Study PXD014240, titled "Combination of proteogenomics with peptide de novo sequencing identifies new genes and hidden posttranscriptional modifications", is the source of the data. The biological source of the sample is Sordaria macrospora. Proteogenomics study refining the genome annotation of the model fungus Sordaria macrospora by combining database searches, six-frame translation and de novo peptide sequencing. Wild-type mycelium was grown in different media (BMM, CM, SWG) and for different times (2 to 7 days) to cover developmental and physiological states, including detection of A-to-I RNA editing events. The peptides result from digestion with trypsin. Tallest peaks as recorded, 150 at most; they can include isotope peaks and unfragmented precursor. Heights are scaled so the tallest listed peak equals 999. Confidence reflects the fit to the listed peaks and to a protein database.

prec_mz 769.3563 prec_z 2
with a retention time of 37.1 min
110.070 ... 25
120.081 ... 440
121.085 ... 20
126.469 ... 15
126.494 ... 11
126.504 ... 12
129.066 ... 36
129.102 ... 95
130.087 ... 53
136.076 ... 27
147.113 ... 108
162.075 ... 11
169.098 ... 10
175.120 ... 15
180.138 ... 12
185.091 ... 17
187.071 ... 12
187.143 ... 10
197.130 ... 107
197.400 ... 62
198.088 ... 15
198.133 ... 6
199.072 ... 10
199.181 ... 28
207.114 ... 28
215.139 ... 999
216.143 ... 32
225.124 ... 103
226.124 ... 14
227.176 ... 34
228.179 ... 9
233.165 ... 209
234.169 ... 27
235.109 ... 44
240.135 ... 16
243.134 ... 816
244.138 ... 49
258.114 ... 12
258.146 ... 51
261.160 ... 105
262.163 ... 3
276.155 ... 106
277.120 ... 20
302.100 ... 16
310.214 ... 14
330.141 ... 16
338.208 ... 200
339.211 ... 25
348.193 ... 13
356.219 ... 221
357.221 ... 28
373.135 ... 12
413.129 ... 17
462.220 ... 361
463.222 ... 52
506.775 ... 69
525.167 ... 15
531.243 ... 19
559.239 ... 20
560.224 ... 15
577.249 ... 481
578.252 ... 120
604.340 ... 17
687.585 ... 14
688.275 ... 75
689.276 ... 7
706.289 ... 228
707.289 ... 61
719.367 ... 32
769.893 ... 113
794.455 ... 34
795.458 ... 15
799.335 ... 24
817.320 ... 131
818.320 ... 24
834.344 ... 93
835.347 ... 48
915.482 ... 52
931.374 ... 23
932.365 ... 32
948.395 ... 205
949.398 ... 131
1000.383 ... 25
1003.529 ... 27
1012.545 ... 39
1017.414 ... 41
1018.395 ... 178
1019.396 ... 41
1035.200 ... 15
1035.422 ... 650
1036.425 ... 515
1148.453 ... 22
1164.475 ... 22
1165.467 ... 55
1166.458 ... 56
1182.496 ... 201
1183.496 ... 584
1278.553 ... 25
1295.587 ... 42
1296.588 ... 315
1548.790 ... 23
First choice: EILFSNQEN(deam)GEEK (near certain)
Calculated mass: 1536.6944 Da
Precursor error: +2.4 ppm
Intensity explained: 79%
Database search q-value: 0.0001
Protein match: FAD-binding domain-containing protein (SMACR_06900, A0A8S8ZUA5)
Organism: Sordaria macrospora
Measured neutral mass: 1536.698 Da
Ions assigned: 120.081: imm F, 121.085: imm F 13C, 129.102: y1-H2O, 130.087: y1-NH3, 147.113: y1, 187.071: internal GE, 199.181: internal IL-CO, 207.114: internal FS-CO, 215.139: a2, 216.143: a2 13C, 225.124: b2-H2O, 227.176: internal IL, 228.179: internal IL 13C, 233.165: internal LF-CO, 234.169: internal LF-CO 13C, 235.109: internal FS, 243.134: b2, 244.138: b2 13C, 258.146: y2-H2O, 261.160: internal LF, 262.163: internal LF 13C, 276.155: y2, 302.100: internal EN(deam)G, 330.141: internal SNQ, 338.208: b3-H2O, 339.211: b3-H2O 13C, 348.193: internal LFS, 356.219: b3, 357.221: b3 13C, 373.135: internal QEN(deam), 462.220: y4, 463.222: y4 13C, 559.239: y5-H2O, 560.224: y5-NH3, 577.249: y5, 578.252: y5 13C, 688.275: y6-H2O, 689.276: y6-H2O 13C, 706.289: y6, 707.289: y6 13C, 817.320: y7-NH3, 818.320: y7-NH3 13C, 834.344: y7, 835.347: y7 13C, 931.374: y8-NH3, 948.395: y8, 949.398: y8 13C, 1017.414: y9-H2O, 1018.395: y9-NH3, 1019.396: y9-NH3 13C, 1035.422: y9, 1036.425: y9 13C, 1164.475: y10-H2O, 1165.467: y10-NH3, 1182.496: y10, 1278.553: y11-NH3, 1295.587: y11